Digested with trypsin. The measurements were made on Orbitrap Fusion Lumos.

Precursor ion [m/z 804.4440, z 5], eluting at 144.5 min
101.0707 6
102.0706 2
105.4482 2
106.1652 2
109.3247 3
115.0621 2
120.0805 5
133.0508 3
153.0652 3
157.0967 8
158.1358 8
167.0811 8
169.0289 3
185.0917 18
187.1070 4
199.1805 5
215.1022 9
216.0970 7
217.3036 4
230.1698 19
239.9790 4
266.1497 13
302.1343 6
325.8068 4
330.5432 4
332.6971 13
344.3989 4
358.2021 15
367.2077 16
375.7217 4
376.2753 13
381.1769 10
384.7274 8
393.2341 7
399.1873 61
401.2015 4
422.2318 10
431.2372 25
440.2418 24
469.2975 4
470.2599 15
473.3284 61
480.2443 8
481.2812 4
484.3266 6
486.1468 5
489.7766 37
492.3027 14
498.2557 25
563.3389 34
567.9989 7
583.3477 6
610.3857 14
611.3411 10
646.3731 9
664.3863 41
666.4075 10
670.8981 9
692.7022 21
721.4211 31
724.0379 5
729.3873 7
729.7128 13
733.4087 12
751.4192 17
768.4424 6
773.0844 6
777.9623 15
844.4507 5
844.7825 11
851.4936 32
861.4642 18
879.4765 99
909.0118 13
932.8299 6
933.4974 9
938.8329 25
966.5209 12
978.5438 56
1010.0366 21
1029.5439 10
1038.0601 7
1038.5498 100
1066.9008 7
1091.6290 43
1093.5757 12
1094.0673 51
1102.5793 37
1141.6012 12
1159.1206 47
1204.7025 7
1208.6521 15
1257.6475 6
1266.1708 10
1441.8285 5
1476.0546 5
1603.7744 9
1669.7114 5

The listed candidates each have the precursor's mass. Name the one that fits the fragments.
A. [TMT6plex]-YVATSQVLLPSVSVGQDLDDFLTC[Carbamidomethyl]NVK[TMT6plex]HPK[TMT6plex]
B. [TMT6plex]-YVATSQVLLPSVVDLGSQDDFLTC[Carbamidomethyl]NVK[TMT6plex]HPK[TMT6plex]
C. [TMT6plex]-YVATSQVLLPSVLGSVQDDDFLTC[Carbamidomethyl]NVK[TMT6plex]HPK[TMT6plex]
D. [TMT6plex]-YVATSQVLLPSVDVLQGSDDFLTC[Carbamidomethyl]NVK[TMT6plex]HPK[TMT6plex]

Answer: D

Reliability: near certain
Annotated peaks: {"376.2753": "y1", "473.3284": "y2", "610.3857": "y3", "484.3266": "y4^2", "670.8981": "y7^2", "1441.8285": "y8", "721.4211": "y8^2", "481.2812": "y8^3", "777.9623": "y9^2", "851.4936": "y10^2", "567.9989": "y10^3", "909.0118": "y11^2", "966.5209": "y12^2", "1010.0366": "y13^2", "1038.5498": "y14^2", "692.7022": "y14^3", "1102.5793": "y15^2", "1159.1206": "y16^2", "773.0844": "y16^3", "1208.6521": "y17^2", "1266.1708": "y18^2", "844.4507": "y18^3", "938.8329": "y21^3", "393.2341": "b1", "492.3027": "b2", "563.3389": "b3", "664.3863": "b4", "751.4192": "b5", "879.4765": "b6", "978.5438": "b7", "1091.6290": "b8", "1204.7025": "b9", "1029.5439": "y14-H2O^2", "1093.5757": "y15-H2O^2", "1094.0673": "y15-NH3^2", "1257.6475": "y18-NH3^2", "646.3731": "b4-H2O", "733.4087": "b5-H2O", "861.4642": "b6-H2O", "157.0967": "internal PS-CO", "167.0811": "internal PS-H2O", "185.0917": "internal PS", "187.1070": "internal SV", "215.1022": "internal VD", "216.0970": "internal SQ", "302.1343": "internal SVD", "399.1873": "internal PSVD", "401.2015": "internal SVDV", "498.2557": "internal PSVDV", "611.3411": "internal PSVDVL", "101.0707": "immonium Q", "120.0805": "immonium F", "230.1698": "tag ion", "844.7825": "y18^3 M+1"}